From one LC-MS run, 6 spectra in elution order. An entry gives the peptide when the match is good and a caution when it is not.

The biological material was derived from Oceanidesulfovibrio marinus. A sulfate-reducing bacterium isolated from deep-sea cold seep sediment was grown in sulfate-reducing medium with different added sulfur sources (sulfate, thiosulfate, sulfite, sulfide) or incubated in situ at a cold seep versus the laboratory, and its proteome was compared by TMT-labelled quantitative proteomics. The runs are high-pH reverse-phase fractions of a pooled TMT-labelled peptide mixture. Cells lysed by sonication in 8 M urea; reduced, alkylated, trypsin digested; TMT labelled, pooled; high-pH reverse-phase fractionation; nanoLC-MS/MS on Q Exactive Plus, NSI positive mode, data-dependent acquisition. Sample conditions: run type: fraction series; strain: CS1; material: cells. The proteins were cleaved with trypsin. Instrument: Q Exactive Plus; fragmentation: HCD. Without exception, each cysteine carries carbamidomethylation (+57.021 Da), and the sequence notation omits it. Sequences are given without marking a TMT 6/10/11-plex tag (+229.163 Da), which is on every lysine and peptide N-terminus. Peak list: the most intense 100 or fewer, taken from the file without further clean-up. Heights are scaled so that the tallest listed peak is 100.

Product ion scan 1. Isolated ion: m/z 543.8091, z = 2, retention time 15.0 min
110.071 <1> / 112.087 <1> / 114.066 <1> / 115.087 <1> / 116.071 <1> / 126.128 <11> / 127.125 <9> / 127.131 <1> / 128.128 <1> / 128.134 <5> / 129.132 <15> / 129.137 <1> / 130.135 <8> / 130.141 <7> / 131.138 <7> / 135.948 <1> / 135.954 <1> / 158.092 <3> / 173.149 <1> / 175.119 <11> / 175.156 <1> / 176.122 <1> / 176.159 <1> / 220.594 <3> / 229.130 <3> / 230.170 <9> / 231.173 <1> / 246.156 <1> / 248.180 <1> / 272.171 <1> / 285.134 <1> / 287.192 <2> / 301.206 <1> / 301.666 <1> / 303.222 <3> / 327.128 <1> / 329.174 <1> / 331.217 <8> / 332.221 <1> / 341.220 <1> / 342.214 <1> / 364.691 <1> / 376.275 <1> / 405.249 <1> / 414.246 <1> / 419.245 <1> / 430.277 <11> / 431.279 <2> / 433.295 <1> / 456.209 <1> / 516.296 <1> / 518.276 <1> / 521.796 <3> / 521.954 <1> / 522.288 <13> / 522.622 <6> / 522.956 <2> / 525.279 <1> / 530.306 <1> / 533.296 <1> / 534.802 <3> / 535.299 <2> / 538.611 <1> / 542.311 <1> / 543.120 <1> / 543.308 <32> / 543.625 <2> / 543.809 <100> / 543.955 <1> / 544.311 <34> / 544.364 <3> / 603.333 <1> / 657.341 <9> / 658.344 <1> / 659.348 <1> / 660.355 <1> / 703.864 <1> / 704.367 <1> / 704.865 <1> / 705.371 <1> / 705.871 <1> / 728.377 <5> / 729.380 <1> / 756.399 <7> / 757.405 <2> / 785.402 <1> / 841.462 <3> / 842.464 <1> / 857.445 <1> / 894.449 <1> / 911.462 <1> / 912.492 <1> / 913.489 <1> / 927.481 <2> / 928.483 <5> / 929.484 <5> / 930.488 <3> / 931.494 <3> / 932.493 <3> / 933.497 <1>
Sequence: TPNDALAR, 0.70 / something else, 0.30
Peak annotations: 112.087 imm R-NH3; 126.128 reporter; 127.125 reporter; 127.131 reporter; 128.128 reporter; 128.134 reporter; 129.132 reporter; 129.137 reporter; 130.135 reporter; 130.141 reporter; 131.138 reporter; 158.092 y1-NH3; 175.119 y1; 176.122 y1 iso1; 229.130 y2-NH3; 230.170 cleaved tag; 231.173 cleaved tag iso1; 246.156 y2; 303.222 a1; 327.128 PND internal; 331.217 b1; 332.221 b1 iso1; 342.214 y3-NH3; 430.277 y4; 431.279 y4 iso1; 534.802 precursor-H2O(2+); 535.299 precursor-H2O(2+) iso1; 543.809 precursor(2+); 544.311 precursor(2+) iso1; 657.341 b4; 658.344 b4 iso1; 659.348 b4 iso2; 728.377 b5; 729.380 b5 iso1; 756.399 y7; 757.405 y7 iso1; 841.462 b6; 842.464 b6 iso1; 912.492 b7; 913.489 b7 iso1

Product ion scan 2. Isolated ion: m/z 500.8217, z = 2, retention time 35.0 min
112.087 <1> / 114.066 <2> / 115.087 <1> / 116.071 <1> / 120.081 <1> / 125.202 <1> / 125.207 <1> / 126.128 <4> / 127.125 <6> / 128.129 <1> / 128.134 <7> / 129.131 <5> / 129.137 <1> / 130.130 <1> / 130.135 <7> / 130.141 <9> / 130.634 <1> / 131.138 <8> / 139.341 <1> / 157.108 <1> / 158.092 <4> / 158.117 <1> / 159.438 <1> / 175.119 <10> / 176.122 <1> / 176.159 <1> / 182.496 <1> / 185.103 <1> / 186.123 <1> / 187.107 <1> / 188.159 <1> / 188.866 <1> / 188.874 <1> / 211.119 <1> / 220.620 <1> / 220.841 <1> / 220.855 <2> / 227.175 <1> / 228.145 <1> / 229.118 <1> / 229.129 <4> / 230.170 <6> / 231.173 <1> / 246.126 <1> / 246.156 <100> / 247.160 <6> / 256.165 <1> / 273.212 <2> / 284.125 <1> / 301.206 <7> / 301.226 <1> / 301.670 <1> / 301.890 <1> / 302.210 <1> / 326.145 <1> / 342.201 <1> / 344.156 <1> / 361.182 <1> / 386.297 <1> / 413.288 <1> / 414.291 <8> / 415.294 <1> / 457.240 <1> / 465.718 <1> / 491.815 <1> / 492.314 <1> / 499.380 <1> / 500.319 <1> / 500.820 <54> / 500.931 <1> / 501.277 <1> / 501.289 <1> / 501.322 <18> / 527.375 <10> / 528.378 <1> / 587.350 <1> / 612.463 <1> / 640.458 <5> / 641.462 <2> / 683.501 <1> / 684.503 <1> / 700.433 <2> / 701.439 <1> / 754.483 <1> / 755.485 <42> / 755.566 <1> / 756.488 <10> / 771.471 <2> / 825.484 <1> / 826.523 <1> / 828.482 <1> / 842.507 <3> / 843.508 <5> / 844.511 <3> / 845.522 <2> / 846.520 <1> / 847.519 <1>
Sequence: ALLLDAR, 0.90
Modifications: only the fixed ones
Theoretical neutral mass: 999.6280 Da
Share of listed intensity explained: 85%
Peak annotations: 112.087 imm R-NH3; 126.128 reporter; 127.125 reporter; 128.129 reporter; 128.134 reporter; 129.131 reporter; 129.137 reporter; 130.130 reporter; 130.135 reporter; 130.141 reporter; 131.138 reporter; 157.108 y1-H2O; 158.092 y1-NH3; 175.119 y1; 176.122 y1 iso1; 227.175 LL internal; 228.145 y2-H2O; 229.118 LD internal; 229.129 y2-NH3; 230.170 cleaved tag; 231.173 cleaved tag iso1; 246.156 y2; 247.160 y2 iso1; 273.212 a1; 301.206 b1; 342.201 LLD internal; 344.156 y3-NH3; 361.182 y3; 386.297 a2; 414.291 b2; 415.294 b2 iso1; 457.240 y4-NH3; 491.815 precursor-H2O(2+); 492.314 precursor-H2O(2+) iso1; 500.820 precursor(2+); 527.375 b3; 528.378 b3 iso1; 587.350 y5; 612.463 a4; 640.458 b4; 641.462 b4 iso1; 700.433 y6; 701.439 y6 iso1; 755.485 b5; 756.488 b5 iso1; 826.523 b6

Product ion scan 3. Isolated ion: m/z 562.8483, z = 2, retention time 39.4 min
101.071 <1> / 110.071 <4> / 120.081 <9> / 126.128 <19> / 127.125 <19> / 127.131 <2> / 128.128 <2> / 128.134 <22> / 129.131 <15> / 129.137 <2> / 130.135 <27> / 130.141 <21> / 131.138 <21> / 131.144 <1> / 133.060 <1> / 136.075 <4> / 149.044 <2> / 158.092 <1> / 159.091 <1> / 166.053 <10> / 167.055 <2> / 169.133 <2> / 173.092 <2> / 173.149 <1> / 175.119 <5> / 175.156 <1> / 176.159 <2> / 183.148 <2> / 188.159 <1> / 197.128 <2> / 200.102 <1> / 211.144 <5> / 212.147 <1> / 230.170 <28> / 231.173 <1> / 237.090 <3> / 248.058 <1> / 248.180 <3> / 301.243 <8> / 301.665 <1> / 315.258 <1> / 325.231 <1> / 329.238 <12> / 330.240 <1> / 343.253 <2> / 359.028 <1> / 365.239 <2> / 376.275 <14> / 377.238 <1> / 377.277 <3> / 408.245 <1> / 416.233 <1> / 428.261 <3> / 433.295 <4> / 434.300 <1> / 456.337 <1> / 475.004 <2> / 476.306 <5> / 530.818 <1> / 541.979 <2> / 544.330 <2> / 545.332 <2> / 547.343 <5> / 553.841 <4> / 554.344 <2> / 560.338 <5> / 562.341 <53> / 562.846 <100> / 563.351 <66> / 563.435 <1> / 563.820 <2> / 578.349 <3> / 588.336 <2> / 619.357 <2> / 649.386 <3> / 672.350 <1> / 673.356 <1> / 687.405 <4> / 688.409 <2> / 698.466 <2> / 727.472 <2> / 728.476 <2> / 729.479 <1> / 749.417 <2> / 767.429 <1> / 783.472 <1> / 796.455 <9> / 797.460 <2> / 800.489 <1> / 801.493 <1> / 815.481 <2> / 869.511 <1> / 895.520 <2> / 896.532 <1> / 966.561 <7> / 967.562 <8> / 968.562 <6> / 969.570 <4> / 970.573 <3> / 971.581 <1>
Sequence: no peptide assigned

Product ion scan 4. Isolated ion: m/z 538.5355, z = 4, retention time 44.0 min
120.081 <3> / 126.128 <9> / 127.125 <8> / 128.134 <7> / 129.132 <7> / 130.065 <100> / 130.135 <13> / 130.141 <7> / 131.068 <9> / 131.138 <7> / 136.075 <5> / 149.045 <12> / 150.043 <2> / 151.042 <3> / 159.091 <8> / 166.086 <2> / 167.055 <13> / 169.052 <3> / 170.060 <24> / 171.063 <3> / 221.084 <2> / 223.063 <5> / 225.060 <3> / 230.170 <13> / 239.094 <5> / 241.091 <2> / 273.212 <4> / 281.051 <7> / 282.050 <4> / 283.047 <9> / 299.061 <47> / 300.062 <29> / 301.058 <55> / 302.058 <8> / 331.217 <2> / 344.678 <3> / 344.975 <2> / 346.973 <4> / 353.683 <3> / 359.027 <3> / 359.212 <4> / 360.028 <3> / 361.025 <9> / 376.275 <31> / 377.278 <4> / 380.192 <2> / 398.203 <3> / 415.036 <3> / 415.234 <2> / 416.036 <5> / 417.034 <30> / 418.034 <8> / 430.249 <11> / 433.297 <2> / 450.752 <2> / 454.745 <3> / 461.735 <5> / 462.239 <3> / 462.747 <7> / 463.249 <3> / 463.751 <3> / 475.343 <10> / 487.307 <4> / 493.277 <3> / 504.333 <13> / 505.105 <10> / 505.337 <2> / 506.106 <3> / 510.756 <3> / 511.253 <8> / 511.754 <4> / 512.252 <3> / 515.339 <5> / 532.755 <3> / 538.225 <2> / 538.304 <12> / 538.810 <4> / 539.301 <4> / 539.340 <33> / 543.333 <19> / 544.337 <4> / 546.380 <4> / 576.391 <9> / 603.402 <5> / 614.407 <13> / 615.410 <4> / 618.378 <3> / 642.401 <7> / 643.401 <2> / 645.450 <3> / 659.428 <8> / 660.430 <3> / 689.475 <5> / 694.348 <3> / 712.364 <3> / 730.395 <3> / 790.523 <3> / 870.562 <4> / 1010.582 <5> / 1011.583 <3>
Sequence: no peptide assigned

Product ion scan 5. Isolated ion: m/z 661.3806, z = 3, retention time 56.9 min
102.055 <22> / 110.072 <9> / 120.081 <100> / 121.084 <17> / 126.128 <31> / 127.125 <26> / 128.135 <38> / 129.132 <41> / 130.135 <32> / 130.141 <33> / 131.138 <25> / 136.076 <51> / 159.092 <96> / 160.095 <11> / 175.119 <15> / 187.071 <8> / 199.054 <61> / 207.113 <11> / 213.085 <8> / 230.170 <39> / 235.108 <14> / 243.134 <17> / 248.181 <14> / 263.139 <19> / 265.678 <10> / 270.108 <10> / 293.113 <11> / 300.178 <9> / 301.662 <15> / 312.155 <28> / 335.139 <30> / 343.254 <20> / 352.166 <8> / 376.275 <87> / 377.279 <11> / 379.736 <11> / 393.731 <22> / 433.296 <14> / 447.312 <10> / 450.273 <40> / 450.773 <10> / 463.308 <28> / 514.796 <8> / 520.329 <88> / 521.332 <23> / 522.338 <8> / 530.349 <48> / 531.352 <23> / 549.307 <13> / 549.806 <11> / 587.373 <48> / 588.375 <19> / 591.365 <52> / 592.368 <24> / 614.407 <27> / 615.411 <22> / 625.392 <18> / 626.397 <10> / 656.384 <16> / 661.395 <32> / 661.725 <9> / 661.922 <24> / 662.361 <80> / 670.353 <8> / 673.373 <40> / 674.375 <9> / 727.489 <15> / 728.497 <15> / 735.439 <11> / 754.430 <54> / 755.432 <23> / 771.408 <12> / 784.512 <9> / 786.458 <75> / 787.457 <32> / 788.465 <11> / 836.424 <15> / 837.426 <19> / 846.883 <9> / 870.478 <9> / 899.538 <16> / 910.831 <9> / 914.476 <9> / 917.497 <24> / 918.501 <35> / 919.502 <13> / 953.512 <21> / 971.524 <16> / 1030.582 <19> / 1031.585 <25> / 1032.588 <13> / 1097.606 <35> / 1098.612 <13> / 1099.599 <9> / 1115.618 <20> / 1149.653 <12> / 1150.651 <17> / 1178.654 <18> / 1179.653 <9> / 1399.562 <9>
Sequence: ELSNILESIYAGSK, 0.98
Modifications: only the fixed ones
Theoretical neutral mass: 1981.1138 Da
Share of listed intensity explained: 42%
Peak annotations: 102.055 imm E; 126.128 reporter; 127.125 reporter; 128.135 reporter; 129.132 reporter; 130.135 reporter; 130.141 reporter; 131.138 reporter; 136.076 imm Y; 230.170 cleaved tag; 376.275 y1; 377.279 y1 iso1; 463.308 y2; 520.329 y3; 521.332 y3 iso1; 522.338 y3 iso2; 591.365 y4; 592.368 y4 iso1; 673.373 b4; 674.375 b4 iso1; 754.430 y5; 755.432 y5 iso1; 786.458 b5; 787.457 b5 iso1; 788.465 b5 iso2; 899.538 b6; 1097.606 b8-H2O; 1098.612 b8-H2O iso1; 1115.618 b8; 1178.654 y9-H2O; 1179.653 y9-H2O iso1

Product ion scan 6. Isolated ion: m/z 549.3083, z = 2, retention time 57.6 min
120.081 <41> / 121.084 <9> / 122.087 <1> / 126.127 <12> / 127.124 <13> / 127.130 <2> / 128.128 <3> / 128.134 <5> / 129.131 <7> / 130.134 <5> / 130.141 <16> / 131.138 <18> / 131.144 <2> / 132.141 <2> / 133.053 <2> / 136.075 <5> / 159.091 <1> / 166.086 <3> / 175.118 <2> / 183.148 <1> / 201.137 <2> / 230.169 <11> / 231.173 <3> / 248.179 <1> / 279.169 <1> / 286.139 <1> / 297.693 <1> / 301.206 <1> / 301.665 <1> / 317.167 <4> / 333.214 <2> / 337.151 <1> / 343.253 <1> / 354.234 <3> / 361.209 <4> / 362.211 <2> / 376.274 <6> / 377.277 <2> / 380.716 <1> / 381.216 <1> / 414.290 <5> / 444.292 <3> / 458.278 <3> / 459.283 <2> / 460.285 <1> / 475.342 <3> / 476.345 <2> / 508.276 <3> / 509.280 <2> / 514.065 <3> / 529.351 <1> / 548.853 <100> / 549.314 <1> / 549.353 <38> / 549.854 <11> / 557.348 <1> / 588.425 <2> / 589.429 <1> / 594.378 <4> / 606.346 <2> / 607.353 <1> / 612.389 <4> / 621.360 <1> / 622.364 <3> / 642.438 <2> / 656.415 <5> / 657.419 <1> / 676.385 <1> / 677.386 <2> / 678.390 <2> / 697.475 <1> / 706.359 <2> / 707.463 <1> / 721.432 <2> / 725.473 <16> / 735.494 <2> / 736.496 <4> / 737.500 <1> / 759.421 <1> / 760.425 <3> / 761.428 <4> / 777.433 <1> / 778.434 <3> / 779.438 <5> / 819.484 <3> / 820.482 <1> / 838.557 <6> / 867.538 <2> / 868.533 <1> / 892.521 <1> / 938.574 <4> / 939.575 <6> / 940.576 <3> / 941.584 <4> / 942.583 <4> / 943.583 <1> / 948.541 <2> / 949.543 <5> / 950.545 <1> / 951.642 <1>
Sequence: unidentified